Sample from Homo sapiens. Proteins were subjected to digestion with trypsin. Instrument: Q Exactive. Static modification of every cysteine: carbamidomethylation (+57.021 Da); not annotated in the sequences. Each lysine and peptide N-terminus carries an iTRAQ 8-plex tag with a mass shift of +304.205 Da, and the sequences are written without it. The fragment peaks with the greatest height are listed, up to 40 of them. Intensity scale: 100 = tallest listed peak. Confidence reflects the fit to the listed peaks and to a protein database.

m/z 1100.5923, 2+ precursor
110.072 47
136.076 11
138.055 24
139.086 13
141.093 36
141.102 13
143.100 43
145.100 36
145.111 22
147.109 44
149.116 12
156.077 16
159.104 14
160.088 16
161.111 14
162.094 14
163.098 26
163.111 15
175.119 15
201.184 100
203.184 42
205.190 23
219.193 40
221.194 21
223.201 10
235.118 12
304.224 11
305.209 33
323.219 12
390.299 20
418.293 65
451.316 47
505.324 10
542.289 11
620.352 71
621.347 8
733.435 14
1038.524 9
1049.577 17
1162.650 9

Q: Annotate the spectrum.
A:
- 451.316: y1
- 1038.524: y6
- 418.293: b1
- 505.324: b2
- 620.352: b3
- 733.435: b4
- 1049.577: b7
- 1162.650: b8
- 390.299: a1
- 305.209: whole tag

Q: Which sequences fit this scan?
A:
* ISDLTTNLAEEEEK, probability 99%